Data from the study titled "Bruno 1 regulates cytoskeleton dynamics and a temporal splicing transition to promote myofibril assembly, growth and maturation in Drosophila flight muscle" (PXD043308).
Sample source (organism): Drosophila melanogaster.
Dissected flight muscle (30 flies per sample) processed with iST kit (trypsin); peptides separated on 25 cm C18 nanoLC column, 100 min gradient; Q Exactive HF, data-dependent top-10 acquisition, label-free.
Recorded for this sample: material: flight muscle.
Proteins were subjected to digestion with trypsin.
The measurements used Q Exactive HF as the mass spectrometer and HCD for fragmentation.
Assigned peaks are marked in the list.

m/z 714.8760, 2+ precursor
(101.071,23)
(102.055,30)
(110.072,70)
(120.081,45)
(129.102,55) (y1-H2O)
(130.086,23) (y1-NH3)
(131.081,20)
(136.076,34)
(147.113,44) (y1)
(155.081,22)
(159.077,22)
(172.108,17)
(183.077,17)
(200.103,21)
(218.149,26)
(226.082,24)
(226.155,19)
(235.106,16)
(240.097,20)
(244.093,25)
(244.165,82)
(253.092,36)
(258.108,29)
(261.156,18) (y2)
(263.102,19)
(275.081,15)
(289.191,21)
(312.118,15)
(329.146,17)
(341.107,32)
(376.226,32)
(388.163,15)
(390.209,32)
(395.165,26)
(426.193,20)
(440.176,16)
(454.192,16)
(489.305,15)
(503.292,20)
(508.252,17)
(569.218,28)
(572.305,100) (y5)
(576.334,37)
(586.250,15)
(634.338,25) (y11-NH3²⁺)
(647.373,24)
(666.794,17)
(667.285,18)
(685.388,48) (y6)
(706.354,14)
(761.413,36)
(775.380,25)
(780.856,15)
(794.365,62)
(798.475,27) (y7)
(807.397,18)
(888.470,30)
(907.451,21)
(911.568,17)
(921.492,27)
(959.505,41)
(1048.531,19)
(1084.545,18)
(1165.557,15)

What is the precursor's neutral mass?
Using (m/z − 1.00728) × 2, the mass is 1427.737 Da.

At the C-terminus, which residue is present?
The residue is lysine (K).

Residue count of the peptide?
Residues: 13.

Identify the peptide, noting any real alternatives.
1) SGVNC(cam)LILPVDNK: fairly confident
Likely co-fragmented peptide: QAEQELADAHEQLNEVSAQNASISAAK (4+, m/z 713.85): b2 200.103, y2 218.149, b3 329.146, y5 489.305, y6 576.334, b5 586.250, y7 647.373, y8 761.413